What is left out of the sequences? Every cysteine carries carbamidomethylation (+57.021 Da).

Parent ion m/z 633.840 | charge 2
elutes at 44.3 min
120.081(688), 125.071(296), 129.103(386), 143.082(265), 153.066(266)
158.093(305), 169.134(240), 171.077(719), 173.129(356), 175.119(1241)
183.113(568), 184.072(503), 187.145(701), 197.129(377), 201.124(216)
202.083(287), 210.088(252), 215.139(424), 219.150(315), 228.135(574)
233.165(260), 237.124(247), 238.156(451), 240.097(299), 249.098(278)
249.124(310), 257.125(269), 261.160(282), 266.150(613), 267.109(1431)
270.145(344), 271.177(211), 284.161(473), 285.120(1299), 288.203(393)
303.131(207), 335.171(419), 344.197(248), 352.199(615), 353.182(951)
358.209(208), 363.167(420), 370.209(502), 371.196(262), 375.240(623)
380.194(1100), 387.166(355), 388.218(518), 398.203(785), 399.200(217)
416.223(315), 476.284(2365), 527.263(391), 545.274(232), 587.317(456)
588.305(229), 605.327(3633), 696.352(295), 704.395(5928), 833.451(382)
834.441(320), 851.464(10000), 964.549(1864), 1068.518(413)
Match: GGSTLFVETSLR (almost certain, 99%)
Modifications: none
Calculated mass: 1265.6616 Da
Explained intensity: 70%
From protein: Lon protease homolog, mitochondrial (LONP1, P36776)
Location: 774-785
Precursor neutral mass: 1265.665 Da
Fragment ions: {"120.081": "imm. F", "158.093": "y1-NH3", "173.129": "internal SL-CO", "175.119": "y1", "183.113": "internal SL-H2O", "184.072": "b3-H2O", "187.145": "internal TL-CO", "197.129": "internal TL-H2O", "201.124": "internal SL", "202.083": "b3", "215.139": "internal TL", "233.165": "internal LF-CO", "261.160": "internal LF", "271.177": "y2-NH3", "285.120": "b4-H2O", "288.203": "y2", "303.131": "b4", "358.209": "y3-NH3", "375.240": "y3", "398.203": "b5-H2O", "476.284": "y4", "545.274": "b6-H2O", "587.317": "y5-H2O", "588.305": "y5-NH3", "605.327": "y5", "704.395": "y6", "833.451": "y7-H2O", "834.441": "y7-NH3", "851.464": "y7", "964.549": "y8"}

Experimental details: The biological source of the sample is Homo sapiens. Fragmentation method: HCD.